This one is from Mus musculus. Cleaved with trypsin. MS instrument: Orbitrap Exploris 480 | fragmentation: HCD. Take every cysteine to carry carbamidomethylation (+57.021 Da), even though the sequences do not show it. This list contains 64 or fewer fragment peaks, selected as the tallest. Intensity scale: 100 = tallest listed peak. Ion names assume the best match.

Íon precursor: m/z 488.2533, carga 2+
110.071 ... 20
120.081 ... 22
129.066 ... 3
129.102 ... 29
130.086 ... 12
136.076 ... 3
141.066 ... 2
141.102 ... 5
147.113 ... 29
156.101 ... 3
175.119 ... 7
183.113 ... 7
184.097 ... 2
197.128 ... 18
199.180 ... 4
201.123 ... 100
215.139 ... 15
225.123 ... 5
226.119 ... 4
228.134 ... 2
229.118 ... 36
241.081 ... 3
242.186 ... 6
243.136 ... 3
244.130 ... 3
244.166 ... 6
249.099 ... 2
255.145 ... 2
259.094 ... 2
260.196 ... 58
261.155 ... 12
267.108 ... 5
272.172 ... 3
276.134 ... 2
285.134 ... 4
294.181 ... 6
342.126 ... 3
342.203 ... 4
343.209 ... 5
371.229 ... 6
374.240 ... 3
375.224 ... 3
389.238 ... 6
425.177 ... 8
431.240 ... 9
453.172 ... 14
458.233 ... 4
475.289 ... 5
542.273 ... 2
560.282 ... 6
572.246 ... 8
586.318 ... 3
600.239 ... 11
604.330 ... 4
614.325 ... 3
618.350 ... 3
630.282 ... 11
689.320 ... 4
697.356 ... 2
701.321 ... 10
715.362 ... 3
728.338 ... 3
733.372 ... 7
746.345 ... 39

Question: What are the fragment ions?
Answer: 147.113 is y1 +K | 261.155 is y2 +N | 374.240 is y3 +L | 475.289 is y4 +T | 604.330 is y5 +E | 733.372 is y6 +E | 243.136 is b2 +EL | 129.102 is y1-H2O | 130.086 is y1-NH3 | 244.130 is y2-NH3 | 586.318 is y5-H2O | 225.123 is b2-H2O | 215.139 is a2

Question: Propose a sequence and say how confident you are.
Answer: ELEETLNK [confident]

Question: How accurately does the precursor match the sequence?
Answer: Error 0.0 ppm vs. calculated m/z 488.2533.

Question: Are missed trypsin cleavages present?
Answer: No missed sites.